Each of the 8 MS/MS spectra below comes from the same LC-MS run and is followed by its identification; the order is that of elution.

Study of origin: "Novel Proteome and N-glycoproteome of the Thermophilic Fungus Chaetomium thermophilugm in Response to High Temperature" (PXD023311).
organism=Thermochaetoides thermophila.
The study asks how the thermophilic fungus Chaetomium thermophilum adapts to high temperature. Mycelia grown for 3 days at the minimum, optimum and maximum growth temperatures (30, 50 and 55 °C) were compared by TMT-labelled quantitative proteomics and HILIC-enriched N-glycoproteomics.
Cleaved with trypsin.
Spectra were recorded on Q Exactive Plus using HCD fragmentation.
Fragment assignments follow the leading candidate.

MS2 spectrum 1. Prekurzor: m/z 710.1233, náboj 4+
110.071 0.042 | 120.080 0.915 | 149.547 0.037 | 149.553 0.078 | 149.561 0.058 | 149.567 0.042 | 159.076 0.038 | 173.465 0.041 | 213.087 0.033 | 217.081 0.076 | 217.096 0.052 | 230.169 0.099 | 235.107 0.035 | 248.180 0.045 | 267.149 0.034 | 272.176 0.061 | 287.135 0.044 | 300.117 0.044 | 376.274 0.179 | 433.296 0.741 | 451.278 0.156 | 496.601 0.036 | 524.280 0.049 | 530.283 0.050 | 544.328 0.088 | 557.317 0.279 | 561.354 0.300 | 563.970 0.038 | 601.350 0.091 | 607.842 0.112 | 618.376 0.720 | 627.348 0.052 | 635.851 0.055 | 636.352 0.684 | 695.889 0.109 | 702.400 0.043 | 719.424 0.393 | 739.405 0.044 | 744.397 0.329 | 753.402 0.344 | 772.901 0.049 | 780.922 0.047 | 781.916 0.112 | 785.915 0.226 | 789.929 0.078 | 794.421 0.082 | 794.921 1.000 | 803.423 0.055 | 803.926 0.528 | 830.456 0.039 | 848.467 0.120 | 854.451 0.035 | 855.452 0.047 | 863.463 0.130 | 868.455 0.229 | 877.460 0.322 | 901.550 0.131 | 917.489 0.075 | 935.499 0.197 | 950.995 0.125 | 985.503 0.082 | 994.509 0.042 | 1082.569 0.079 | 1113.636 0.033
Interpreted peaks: 376.274 -> y1; 433.296 -> y2; 561.354 -> y3; 618.376 -> y4; 719.424 -> y5; 848.467 -> y6; 935.499 -> y7; 1082.569 -> y8; 901.550 -> b4; 451.278 -> b4²⁺; 1113.636 -> b6; 557.317 -> b6²⁺; 607.842 -> b7²⁺; 636.352 -> b8²⁺; 753.402 -> b10²⁺; 803.926 -> b11²⁺; 877.460 -> b12²⁺; 950.995 -> b13²⁺; 994.509 -> b14²⁺; 544.328 -> y3-NH3; 601.350 -> y4-NH3; 702.400 -> y5-NH3; 830.456 -> y6-H2O; 917.489 -> y7-H2O; 627.348 -> b8-H2O²⁺; 744.397 -> b10-H2O²⁺; 794.921 -> b11-H2O²⁺; 868.455 -> b12-H2O²⁺; 985.503 -> b14-H2O²⁺; 159.076 -> int TG; 213.087 -> int PD; 217.081 -> int DT; 217.096 -> int FS-H2O; 235.107 -> int FS; 287.135 -> int TGQ; 120.080 -> immonium F; 230.169 -> intact tag
Top hit: (+229.16)-K(+229.16)NAEPDTGFSTFFSETGQGK(+229.16) picked at isotope +2 0.99
PTMs: a TMT 6/10/11-plex tag on the N-terminus, a TMT 6/10/11-plex tag on K1 and a TMT 6/10/11-plex tag on K20 | Source protein: Tubulin alpha chain (CTHT_0015250, G0S1Y1) | Residues: 41-60

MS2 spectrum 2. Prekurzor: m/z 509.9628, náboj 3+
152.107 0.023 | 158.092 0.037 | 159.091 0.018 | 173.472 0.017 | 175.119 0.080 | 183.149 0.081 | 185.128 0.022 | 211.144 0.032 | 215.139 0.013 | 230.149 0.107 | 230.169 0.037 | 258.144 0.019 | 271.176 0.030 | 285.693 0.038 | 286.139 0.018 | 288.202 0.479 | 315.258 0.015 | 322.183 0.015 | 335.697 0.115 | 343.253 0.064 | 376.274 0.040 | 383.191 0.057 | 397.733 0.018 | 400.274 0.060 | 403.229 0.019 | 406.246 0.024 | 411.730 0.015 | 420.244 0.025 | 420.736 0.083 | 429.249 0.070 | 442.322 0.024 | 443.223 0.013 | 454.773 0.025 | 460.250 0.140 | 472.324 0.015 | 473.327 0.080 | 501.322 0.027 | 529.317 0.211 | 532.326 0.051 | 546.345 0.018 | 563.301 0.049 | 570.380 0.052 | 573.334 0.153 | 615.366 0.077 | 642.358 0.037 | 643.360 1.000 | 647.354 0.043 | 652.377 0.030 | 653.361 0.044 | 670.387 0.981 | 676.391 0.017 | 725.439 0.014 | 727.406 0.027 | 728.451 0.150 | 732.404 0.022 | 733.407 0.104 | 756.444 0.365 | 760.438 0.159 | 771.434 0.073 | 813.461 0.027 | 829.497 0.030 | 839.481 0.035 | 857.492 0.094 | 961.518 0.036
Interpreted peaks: 175.119 -> y1; 288.202 -> y2; 403.229 -> y3; 460.250 -> y4; 573.334 -> y5; 670.387 -> y6; 335.697 -> y6²⁺; 771.434 -> y7; 343.253 -> b1; 400.274 -> b2; 529.317 -> b3; 643.360 -> b4; 756.444 -> b5; 857.492 -> b6; 158.092 -> y1-NH3; 271.176 -> y2-NH3; 443.223 -> y4-NH3; 652.377 -> y6-H2O; 653.361 -> y6-NH3; 839.481 -> b6-H2O; 315.258 -> a1; 501.322 -> a3; 615.366 -> a4; 728.451 -> a5; 829.497 -> a6; 183.149 -> int PL-CO; 211.144 -> int PL; 215.139 -> int LT; 286.139 -> int LGD; 383.191 -> int PLGD; 230.169 -> intact tag
Top hit: (+229.16)-LGENLTPLGDLR picked at isotope +1 0.99
PTMs: a TMT 6/10/11-plex tag on the N-terminus | Source protein: Inositol-1-monophosphatase (CTHT_0038440, G0S8K8) | Residues: 159-170

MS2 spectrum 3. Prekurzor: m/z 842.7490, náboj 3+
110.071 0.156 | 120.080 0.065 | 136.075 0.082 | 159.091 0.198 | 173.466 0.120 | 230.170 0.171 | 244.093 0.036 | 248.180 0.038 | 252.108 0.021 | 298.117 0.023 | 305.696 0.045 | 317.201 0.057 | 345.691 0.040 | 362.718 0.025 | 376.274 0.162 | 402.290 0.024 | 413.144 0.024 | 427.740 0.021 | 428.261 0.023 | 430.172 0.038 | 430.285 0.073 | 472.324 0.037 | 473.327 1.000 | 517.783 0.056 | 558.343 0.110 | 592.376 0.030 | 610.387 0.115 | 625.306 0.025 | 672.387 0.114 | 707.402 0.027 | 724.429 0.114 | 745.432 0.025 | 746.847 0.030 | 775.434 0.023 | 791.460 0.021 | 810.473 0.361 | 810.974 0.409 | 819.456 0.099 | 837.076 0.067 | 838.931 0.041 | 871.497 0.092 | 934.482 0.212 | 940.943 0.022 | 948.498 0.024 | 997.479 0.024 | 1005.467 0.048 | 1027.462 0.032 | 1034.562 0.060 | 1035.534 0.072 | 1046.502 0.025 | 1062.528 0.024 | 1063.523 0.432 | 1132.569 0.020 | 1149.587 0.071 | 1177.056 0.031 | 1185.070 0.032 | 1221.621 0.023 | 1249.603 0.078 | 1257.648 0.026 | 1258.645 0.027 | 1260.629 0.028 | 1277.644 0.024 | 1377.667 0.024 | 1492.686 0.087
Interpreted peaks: 376.274 -> y1; 473.327 -> y2; 610.387 -> y3; 305.696 -> y3²⁺; 724.429 -> y4; 362.718 -> y4²⁺; 871.497 -> y5; 1034.562 -> y6; 517.783 -> y6²⁺; 1149.587 -> y7; 1277.644 -> y8; 317.201 -> b1; 430.285 -> b2; 558.343 -> b3; 672.387 -> b4; 819.456 -> b5; 934.482 -> b6; 1063.523 -> b7; 1249.603 -> b8; 1377.667 -> b9; 1492.686 -> b10; 1027.462 -> b14²⁺; 592.376 -> y3-H2O; 707.402 -> y4-NH3; 427.740 -> y5-NH3²⁺; 1132.569 -> y7-NH3; 1260.629 -> y8-NH3; 1046.502 -> b7-NH3; 402.290 -> a2; 791.460 -> a5; 1035.534 -> a7; 837.076 -> parent-NH3³⁺; 244.093 -> int QD; 252.108 -> int NH; 430.172 -> int WQD; 110.071 -> immonium H; 120.080 -> immonium F; 136.075 -> immonium Y; 159.091 -> immonium W; 230.170 -> intact tag
Top hit: (+229.16)-SIQNFDEWQDYFNHPK(+229.16) 0.99
PTMs: a TMT 6/10/11-plex tag on the N-terminus and a TMT 6/10/11-plex tag on K16 | Mass error: -5.1 ppm | Source protein: Major facilitator superfamily (MFS) profile domain-containing protein (CTHT_0057310, G0SCI1) | Residues: 57-72

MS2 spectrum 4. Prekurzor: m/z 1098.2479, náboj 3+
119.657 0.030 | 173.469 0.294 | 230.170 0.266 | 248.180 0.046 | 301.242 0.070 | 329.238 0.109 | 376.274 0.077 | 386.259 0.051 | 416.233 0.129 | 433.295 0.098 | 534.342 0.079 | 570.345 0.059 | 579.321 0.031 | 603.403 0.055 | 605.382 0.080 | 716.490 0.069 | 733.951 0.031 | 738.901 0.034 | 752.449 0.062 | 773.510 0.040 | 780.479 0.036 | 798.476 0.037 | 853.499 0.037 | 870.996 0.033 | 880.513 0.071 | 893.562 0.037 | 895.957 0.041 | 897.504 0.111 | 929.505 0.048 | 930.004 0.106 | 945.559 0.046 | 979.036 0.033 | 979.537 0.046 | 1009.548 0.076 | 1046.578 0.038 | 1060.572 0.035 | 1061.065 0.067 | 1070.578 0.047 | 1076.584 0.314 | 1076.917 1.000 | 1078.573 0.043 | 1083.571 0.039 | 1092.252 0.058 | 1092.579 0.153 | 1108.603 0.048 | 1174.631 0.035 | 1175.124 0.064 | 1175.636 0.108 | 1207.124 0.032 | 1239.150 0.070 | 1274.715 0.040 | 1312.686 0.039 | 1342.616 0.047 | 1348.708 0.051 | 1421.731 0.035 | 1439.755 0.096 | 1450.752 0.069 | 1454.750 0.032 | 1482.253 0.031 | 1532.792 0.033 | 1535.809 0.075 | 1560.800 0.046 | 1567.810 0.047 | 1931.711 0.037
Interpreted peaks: 376.274 -> y1; 433.295 -> y2; 534.342 -> y3; 605.382 -> y4; 752.449 -> y5; 880.513 -> y6; 1009.548 -> y7; 1482.253 -> y22²⁺; 329.238 -> b1; 386.259 -> b2; 570.345 -> b4; 780.479 -> b6; 893.562 -> b7; 733.951 -> b10²⁺; 798.476 -> b11²⁺; 929.505 -> b13²⁺; 1083.571 -> b15-H2O²⁺; 301.242 -> a1; 1076.584 -> parent-CH4SO³⁺; 1092.252 -> parent-NH3³⁺; 230.170 -> intact tag; 930.004 -> b13²⁺ 13C; 1076.917 -> parent-CH4SO³⁺ 13C; 1092.579 -> parent-NH3³⁺ 13C
Top hit: (+229.16)-VGPSPLLSK(+229.16)EEM(+15.99)DYYVEQFATGK(+229.16) picked at isotope +1 0.99
PTMs: a TMT 6/10/11-plex tag on the N-terminus, a TMT 6/10/11-plex tag on K9, oxidation on M12 and a TMT 6/10/11-plex tag on K23 | Source protein: AB hydrolase-1 domain-containing protein (CTHT_0024670, G0S5L4) | Residues: 304-326

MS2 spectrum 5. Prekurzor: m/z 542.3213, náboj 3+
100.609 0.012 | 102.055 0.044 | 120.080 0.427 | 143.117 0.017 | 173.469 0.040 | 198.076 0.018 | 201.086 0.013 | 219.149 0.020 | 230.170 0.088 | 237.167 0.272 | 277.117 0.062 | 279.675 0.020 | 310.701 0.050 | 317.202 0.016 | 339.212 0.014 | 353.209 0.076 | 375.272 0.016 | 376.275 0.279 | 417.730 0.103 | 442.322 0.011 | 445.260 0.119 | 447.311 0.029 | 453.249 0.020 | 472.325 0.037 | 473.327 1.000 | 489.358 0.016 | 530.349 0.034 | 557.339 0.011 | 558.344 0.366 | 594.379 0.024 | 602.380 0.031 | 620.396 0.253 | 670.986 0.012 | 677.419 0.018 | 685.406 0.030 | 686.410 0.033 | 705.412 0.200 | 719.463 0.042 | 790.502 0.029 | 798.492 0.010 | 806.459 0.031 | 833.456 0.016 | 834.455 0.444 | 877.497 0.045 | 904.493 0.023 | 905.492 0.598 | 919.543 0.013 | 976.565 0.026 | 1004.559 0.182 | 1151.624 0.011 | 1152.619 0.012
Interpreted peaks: 376.275 -> y1; 473.327 -> y2; 237.167 -> y2²⁺; 620.396 -> y3; 310.701 -> y3²⁺; 719.463 -> y4; 790.502 -> y5; 919.543 -> y6; 317.202 -> b1; 445.260 -> b2; 558.344 -> b3; 705.412 -> b4; 834.455 -> b5; 905.492 -> b6; 1004.559 -> b7; 1151.624 -> b8; 530.349 -> a3; 677.419 -> a4; 806.459 -> a5; 877.497 -> a6; 976.565 -> a7; 201.086 -> int EA; 277.117 -> int FE; 102.055 -> immonium E; 120.080 -> immonium F; 230.170 -> intact tag; 1152.619 -> b8 13C
Top hit: (+229.16)-SQLFEAVFPK(+229.16) picked at isotope +1 0.99
PTMs: a TMT 6/10/11-plex tag on the N-terminus and a TMT 6/10/11-plex tag on K10 | Source protein: Genetic interactor of prohibitins 3, mitochondrial (CTHT_0008650, G0S041) | Residues: 339-348

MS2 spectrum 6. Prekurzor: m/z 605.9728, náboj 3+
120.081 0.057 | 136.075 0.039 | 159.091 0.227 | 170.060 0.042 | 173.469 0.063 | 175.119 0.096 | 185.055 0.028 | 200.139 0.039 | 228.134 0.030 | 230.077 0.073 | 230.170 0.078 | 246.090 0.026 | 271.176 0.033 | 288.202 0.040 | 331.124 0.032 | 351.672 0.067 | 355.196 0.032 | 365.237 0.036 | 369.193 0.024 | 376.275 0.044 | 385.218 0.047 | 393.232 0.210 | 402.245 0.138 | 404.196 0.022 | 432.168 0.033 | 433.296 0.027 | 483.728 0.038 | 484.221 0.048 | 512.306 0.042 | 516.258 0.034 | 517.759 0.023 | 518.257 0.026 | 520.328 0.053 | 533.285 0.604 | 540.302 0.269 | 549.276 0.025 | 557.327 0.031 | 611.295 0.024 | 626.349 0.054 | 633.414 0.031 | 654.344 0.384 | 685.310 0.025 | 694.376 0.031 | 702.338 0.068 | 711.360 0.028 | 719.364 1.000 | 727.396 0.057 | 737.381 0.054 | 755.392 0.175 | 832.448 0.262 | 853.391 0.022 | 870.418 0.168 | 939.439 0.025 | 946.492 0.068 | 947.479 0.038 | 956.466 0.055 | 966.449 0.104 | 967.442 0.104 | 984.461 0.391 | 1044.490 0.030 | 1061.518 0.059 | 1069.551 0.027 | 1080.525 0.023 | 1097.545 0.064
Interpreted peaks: 175.119 -> y1; 288.202 -> y2; 402.245 -> y3; 533.285 -> y4; 719.364 -> y5; 832.448 -> y6; 946.492 -> y7; 1061.518 -> y8; 393.232 -> b1; 540.302 -> b2; 654.344 -> b3; 755.392 -> b4; 870.418 -> b5; 984.461 -> b6; 1097.545 -> b7; 271.176 -> y2-NH3; 385.218 -> y3-NH3; 516.258 -> y4-NH3; 702.338 -> y5-NH3; 351.672 -> y5-NH3²⁺; 1044.490 -> y8-NH3; 737.381 -> b4-H2O; 853.391 -> b5-NH3; 966.449 -> b6-H2O; 967.442 -> b6-NH3; 1080.525 -> b7-NH3; 365.237 -> a1; 512.306 -> a2; 626.349 -> a3; 727.396 -> a4; 956.466 -> a6; 1069.551 -> a7; 200.139 -> int NI-CO; 228.134 -> int NI; 230.077 -> int N(+0.98)N; 246.090 -> int MN; 331.124 -> int NTN(+0.98); 432.168 -> int WMN; 120.081 -> immonium F; 136.075 -> immonium Y; 159.091 -> immonium W; 230.170 -> intact tag
Top hit: (+229.16)-YFNTN(+0.98)NIWMNLR 0.98
PTMs: a TMT 6/10/11-plex tag on the N-terminus and deamidation on N5 | Mass error: -0.6 ppm | Source protein: UTP--glucose-1-phosphate uridylyltransferase (CTHT_0053750, G0SBJ0) | Residues: 415-426

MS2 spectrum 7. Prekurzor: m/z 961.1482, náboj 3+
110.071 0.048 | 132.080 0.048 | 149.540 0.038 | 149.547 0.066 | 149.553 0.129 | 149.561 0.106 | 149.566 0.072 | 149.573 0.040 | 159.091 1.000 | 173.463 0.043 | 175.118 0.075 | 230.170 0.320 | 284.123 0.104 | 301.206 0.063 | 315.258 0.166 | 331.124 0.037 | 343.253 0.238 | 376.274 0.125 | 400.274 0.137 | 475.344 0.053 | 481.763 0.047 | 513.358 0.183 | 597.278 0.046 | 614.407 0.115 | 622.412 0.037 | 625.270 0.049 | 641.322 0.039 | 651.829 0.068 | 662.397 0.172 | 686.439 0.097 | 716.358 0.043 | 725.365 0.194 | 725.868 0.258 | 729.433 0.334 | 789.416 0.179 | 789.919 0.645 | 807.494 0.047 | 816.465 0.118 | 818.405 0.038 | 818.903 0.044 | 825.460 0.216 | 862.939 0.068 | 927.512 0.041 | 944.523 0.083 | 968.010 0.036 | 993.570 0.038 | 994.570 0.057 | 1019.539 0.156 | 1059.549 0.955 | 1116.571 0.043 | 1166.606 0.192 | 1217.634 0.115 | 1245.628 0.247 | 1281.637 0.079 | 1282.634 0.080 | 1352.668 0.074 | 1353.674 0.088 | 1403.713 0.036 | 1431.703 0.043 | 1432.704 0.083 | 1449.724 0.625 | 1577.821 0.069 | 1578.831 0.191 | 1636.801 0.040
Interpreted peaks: 175.118 -> y1; 662.397 -> y6; 825.460 -> y7; 481.763 -> y8²⁺; 1019.539 -> y9; 1166.606 -> y10; 1281.637 -> y11; 641.322 -> y11²⁺; 1352.668 -> y12; 1449.724 -> y13; 725.365 -> y13²⁺; 818.405 -> y14²⁺; 301.206 -> b1; 400.274 -> b2; 513.358 -> b3; 614.407 -> b4; 729.433 -> b5; 816.465 -> b6; 944.523 -> b7; 1059.549 -> b8; 1245.628 -> b9; 1431.703 -> b10; 1432.704 -> y13-NH3; 716.358 -> y13-H2O²⁺; 1217.634 -> a9; 1403.713 -> a10; 284.123 -> int PAD; 331.124 -> int DSQ; 625.270 -> int PADFGH; 110.071 -> immonium H; 159.091 -> immonium W; 230.170 -> intact tag; 725.868 -> y13²⁺ 13C; 818.903 -> y14²⁺ 13C; 1282.634 -> y11 13C; 1353.674 -> y12 13C
Top hit: (+229.16)-AVLTDSQDWWPADFGHYGGLFIR picked at isotope +1 0.99
PTMs: a TMT 6/10/11-plex tag on the N-terminus | Source protein: Catalase-peroxidase (katG, G0SFS6) | Residues: 65-87

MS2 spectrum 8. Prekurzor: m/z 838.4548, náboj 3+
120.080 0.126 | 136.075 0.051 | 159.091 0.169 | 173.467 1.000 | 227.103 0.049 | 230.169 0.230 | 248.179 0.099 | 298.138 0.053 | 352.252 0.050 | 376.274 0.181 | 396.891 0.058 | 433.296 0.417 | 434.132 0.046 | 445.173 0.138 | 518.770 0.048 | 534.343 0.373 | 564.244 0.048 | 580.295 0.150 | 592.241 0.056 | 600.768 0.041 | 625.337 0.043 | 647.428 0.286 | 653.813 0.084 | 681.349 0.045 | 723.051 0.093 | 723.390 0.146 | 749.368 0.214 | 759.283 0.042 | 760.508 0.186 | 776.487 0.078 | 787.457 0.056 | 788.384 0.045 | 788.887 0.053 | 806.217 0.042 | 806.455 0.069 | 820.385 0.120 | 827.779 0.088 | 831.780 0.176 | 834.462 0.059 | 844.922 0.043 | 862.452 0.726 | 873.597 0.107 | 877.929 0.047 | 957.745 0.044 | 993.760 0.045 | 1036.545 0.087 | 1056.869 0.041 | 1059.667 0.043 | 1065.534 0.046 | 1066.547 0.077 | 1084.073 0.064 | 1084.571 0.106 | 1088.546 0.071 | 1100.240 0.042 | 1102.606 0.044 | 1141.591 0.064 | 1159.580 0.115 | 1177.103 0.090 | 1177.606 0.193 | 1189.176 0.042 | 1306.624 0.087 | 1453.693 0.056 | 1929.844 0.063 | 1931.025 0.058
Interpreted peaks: 376.274 -> y1; 433.296 -> y2; 534.343 -> y3; 647.428 -> y4; 760.508 -> y5; 873.597 -> y6; 1059.667 -> y7; 749.368 -> b5; 862.452 -> b6; 1088.546 -> b8; 1159.580 -> b9; 1306.624 -> b10; 1453.693 -> b11; 834.462 -> a6; 227.103 -> int PE; 298.138 -> int PEA; 445.173 -> int PEAM(+15.99); 592.241 -> int PEAM(+15.99)F; 120.080 -> immonium F; 159.091 -> immonium W; 230.169 -> intact tag
Top hit: (+229.16)-TGTEMLPEAM(+15.99)FWLLLTGK(+229.16) picked at isotope +1 0.99
PTMs: a TMT 6/10/11-plex tag on the N-terminus, oxidation on M10 and a TMT 6/10/11-plex tag on K18 | Source protein: Citrate synthase (CTHT_0010810, G0S0Q0) | Residues: 113-130